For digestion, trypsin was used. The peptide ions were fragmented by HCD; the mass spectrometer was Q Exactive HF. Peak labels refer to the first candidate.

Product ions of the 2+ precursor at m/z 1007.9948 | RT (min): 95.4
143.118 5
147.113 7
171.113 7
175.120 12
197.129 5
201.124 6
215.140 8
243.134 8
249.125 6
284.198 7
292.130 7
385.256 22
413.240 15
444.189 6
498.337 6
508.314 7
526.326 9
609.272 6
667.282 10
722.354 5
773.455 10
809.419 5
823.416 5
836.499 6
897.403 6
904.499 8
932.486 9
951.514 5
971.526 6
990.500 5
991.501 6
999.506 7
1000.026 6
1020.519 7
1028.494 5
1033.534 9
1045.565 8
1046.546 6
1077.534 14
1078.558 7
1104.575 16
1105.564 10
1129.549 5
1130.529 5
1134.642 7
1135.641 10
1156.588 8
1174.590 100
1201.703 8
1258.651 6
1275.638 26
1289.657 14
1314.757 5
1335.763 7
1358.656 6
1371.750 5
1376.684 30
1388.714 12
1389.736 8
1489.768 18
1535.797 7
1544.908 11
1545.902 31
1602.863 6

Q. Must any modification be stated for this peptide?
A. Negative.

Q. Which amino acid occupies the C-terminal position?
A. The residue is lysine (K).

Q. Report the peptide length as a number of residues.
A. The peptide has 18 residues.

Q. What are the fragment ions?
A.
  147.113 y1
  508.314 y4
  809.419 y6
  1020.519 y8
  1077.534 y9
  1174.590 y10
  1275.638 y11
  1388.714 y12
  1535.797 y13
  1156.588 y10-H2O
  609.272 b6-H2O
  722.354 b7-H2O
  667.282 int PGPNWD

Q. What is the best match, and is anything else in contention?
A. GSSFTFLTPGPNWDFTLK
P(correct): 99%

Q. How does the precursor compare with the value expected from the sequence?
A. The m/z should be 1007.9991 in theory, so the error is -4.3 ppm.